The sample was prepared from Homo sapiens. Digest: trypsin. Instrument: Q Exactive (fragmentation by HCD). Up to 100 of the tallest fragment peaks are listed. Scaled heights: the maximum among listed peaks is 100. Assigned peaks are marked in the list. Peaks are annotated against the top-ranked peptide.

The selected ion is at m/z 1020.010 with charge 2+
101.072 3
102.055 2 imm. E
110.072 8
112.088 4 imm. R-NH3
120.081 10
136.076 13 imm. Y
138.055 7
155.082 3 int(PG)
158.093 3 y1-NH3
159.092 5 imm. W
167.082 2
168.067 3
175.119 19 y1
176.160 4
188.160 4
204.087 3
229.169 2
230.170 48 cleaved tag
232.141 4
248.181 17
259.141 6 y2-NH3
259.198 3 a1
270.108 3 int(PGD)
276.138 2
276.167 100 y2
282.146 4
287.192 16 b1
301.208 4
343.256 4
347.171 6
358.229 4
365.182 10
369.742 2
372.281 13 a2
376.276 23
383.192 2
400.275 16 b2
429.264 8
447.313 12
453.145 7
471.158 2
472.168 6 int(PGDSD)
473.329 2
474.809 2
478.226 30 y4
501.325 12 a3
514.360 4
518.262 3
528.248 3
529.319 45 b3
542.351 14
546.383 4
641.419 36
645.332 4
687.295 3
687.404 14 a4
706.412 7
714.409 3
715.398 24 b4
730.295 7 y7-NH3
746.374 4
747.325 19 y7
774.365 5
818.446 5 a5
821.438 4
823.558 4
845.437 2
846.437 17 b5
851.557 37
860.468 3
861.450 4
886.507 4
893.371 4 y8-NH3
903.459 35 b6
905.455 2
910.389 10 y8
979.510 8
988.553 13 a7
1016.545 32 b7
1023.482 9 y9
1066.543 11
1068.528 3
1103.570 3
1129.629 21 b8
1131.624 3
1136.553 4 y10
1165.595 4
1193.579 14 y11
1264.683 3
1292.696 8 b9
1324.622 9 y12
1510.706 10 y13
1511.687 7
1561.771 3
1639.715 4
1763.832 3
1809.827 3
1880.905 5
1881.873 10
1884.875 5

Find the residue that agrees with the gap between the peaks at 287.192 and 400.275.
The separation is 113.083, consistent with leucine or isoleucine (L/I) at residue mass 113.084.

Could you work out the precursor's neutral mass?
Neutral mass = 2 × (m/z − 1.00728) = 2038.005 Da.

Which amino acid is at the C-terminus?
R = arginine.

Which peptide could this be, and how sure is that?
(tmt)-GLEWMGIIYPGDSDTR 0.99

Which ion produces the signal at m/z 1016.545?
That's b7 at m/z 1016.545, in other words the first 7 residues (GLEWMGI), charge 1+.

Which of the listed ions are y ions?
y1, y2, y4, y7, y8, y9, y10, y11, y12 and y13.